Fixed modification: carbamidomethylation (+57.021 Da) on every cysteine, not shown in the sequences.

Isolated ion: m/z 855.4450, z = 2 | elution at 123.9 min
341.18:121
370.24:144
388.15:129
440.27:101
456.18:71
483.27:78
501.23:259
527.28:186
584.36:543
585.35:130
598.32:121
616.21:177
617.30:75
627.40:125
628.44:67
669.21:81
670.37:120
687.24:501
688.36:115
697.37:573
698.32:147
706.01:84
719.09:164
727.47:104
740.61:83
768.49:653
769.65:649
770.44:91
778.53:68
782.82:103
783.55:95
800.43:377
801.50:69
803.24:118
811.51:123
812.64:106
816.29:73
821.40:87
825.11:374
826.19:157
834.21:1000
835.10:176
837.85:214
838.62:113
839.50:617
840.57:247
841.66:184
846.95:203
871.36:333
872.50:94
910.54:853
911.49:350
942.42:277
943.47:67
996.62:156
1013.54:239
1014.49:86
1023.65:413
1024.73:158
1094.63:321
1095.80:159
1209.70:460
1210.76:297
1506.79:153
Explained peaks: {"y3": 341.18, "y4": 440.27, "y5": 527.28, "y6": 584.36, "y7": 697.37, "y8": 768.49, "y9": 839.50, "y10": 910.54, "y10^2+": 456.18, "y11": 1023.65, "y12": 1094.63, "y13": 1209.70, "y15^2+": 719.09, "b3": 388.15, "b4": 501.23, "b5": 616.21, "b6": 687.24, "b7": 800.43, "b8": 871.36, "b9": 942.42, "b10": 1013.54, "b15": 1506.79, "b3-H2O": 370.24, "b4-H2O": 483.27, "b5-H2O": 598.32, "b6-H2O": 669.21, "b6-NH3": 670.37, "y6 iso1": 585.35, "b5 iso1": 617.30, "b6 iso1": 688.36, "y7 iso1": 698.32, "b7 iso1": 801.50, "y9 iso1": 840.57, "b8 iso1": 872.50, "y10 iso1": 911.49, "b9 iso1": 943.47, "b10 iso1": 1014.49, "y11 iso1": 1024.73, "y12 iso1": 1095.80, "y13 iso1": 1210.76}
Top candidate: (+43.01)-ETNIDALAAALGSVHGK (strong)
PTMs: carbamylation on the N-terminus
Chemical formula: C72H120N22O26
Error: +0.6 ppm
Matched intensity: 69%
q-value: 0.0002
Taxon: Bacillus subtilis

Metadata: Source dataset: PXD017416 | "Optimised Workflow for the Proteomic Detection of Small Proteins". The analysed material came from Bacillus subtilis subsp. subtilis str. 168. The sample: strain: 168 trp+; material: cells; extract: Lys-C digest; method: LTQ Orbitrap Elite, CID. Acquired with CID fragmentation. MS2 resolution: low (0.5 m/z tolerance).